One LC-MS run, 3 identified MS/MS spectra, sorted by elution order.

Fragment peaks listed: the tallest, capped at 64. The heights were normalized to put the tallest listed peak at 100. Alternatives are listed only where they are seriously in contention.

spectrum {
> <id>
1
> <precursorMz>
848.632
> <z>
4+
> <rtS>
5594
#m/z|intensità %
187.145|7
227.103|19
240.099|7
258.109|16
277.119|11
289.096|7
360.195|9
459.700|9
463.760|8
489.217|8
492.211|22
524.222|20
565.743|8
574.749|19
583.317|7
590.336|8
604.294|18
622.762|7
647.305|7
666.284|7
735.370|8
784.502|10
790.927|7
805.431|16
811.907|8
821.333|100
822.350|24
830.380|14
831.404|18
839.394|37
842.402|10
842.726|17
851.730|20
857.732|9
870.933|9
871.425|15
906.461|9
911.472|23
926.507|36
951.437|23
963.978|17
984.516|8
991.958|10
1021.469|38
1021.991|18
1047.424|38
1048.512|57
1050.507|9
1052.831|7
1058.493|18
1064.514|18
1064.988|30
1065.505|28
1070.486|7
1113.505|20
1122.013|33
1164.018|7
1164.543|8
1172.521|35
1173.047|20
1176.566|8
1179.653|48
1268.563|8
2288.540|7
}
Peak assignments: 227.103 internal PE, 459.700 b8++, 463.760 y8++, 524.222 b9++, 565.743 b10-H2O++, 574.749 b10++, 583.317 y5, 590.336 y11++, 622.762 b11-H2O++, 666.284 b12-H2O++, 790.927 y14++, 821.333 b7, 822.350 b22+++, 870.933 y15++, 906.461 y16++, 926.507 y8, 963.978 y17++, 1021.469 y18++, 1047.424 b9, 1058.493 y28+++, 1064.988 y19++, 1113.505 y20-NH3++, 1122.013 y20++, 1164.018 y21-NH3++, 1172.521 y21++, 1179.653 y11
Best hit: GC[+57.0215]GQRFDPETNSDDAC[+57.0215]TYHPGVPVFHDALK via the M+1 peak
Conf.: strong
Could also be: n/a
Modifications: carbamidomethylation on C2 and carbamidomethylation on C16
Precursor neutral mass: 3390.499 Da (M+1 peak)

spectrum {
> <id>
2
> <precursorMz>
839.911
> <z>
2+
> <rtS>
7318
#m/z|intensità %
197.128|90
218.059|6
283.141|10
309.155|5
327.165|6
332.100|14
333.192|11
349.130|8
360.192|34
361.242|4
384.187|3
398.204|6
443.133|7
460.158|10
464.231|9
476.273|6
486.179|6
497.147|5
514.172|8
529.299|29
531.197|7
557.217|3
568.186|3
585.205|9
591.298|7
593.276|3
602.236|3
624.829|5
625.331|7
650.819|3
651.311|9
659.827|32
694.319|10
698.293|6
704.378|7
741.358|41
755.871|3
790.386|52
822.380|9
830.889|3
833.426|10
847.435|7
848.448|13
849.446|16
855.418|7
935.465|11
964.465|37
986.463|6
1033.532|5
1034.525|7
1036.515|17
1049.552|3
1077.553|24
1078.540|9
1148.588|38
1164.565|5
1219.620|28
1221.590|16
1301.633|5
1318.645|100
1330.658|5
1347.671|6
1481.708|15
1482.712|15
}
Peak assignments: 197.128 b2, 283.141 internal PGQ, 333.192 y2, 360.192 b3, 384.187 internal PGQT, 464.231 y3, 593.276 y4, 625.331 internal PGQTLQ, 650.819 y11-H2O++, 651.311 y11-NH3++, 659.827 y11++, 694.319 y5, 741.358 y12++, 822.380 y6, 935.465 y7, 1036.515 y8, 1164.565 y9, 1221.590 y10, 1318.645 y11, 1481.708 y12, 1482.712 y12 13C
Best hit: PVYPGQTLQTEMWK via the M+1 peak
Conf.: strong
Could also be: n/a
Modifications: none
Precursor neutral mass: 1677.807 Da (M+1 peak)

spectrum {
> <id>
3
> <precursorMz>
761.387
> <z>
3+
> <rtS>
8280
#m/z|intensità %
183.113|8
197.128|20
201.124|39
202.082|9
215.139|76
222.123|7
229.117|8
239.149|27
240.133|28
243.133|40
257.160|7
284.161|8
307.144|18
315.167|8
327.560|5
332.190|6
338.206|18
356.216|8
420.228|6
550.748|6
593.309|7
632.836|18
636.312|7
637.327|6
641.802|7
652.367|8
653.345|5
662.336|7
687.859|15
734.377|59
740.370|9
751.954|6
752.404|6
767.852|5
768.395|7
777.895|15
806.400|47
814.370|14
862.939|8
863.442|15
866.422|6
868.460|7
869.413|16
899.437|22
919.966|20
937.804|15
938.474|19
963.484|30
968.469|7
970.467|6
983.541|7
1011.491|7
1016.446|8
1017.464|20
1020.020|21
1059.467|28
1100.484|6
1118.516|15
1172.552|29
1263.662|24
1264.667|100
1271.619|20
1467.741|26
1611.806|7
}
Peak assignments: 183.113 internal LS-H2O, 197.128 internal PV, 201.124 internal LS, 202.082 internal SN, 215.139 a2, 229.117 internal DL, 243.133 b2, 284.161 internal SPV, 307.144 y2, 315.167 internal LSN, 338.206 b3-H2O, 356.216 b3, 420.228 y3, 636.312 y10++, 652.367 b6-H2O, 653.345 b6-NH3, 734.377 y12++, 777.895 y13++, 806.400 y14++, 862.939 y15++, 863.442 y15++ 13C, 866.422 b16-NH3++, 899.437 y7, 919.966 y16++, 963.484 y17++, 1020.020 y18++, 1059.467 y8, 1172.552 y9, 1271.619 y10, 1467.741 y12, 1611.806 y14
Best hit: EILSNLGSPVVLC[+57.0215]HNDLLC[+57.0215]K via the M+1 peak
Conf.: strong
Could also be: n/a
Modifications: carbamidomethylation on C13 and carbamidomethylation on C19
Precursor neutral mass: 2281.139 Da (M+1 peak)

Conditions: The sample was obtained from Homo sapiens. The sample: material: cell lysate tryptic digest; method: 1D RP UHPLC-MS/MS, 240 min gradient. Cleaved with trypsin. The peptide ions were fragmented by HCD.